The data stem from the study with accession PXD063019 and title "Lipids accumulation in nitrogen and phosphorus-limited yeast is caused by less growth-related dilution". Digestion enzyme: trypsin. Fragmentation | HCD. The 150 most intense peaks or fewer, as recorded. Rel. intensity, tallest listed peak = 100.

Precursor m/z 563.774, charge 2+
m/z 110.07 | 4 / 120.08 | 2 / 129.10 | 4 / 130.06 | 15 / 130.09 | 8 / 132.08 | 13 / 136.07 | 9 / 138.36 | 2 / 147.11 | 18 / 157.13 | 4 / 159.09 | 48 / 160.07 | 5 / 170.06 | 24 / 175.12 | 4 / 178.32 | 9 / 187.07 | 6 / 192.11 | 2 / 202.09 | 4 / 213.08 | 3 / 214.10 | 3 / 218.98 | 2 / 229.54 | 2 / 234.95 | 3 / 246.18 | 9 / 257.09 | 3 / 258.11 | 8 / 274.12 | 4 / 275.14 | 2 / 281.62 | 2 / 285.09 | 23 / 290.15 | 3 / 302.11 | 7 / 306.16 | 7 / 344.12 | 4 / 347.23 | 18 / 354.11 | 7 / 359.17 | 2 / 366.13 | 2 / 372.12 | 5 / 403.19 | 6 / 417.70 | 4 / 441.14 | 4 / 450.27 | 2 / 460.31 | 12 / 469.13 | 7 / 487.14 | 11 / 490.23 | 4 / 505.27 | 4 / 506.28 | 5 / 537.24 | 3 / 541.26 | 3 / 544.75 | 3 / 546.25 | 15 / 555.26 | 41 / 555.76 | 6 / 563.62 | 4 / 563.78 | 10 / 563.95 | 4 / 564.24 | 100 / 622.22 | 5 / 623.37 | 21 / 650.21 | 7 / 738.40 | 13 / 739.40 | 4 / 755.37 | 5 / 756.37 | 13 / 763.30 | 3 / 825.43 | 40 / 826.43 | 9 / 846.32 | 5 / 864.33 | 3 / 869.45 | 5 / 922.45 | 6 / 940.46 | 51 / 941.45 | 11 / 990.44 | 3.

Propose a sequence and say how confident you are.
WDSDYLTVK
ID confidence: 0.99

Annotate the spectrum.
y1-18 at 129.10, y1-17 at 130.09, imm(Y) at 136.07, y1 at 147.11, imm(W) at 159.09, y2 at 246.18, a2 at 274.12, b2 at 302.11, y3 at 347.23, internal-SDY at 366.13, y4 at 460.31, prec-17(2+) at 555.26, prec-17(2+)+i at 555.76, y5 at 623.37, y6 at 738.40, y6+i at 739.40, y7 at 825.43, y7+i at 826.43, y8-18 at 922.45, y8 at 940.46

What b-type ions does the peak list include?
b2.

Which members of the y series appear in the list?
y1, y2, y3, y4, y5, y6, y7 and y8.

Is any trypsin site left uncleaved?
Zero missed sites.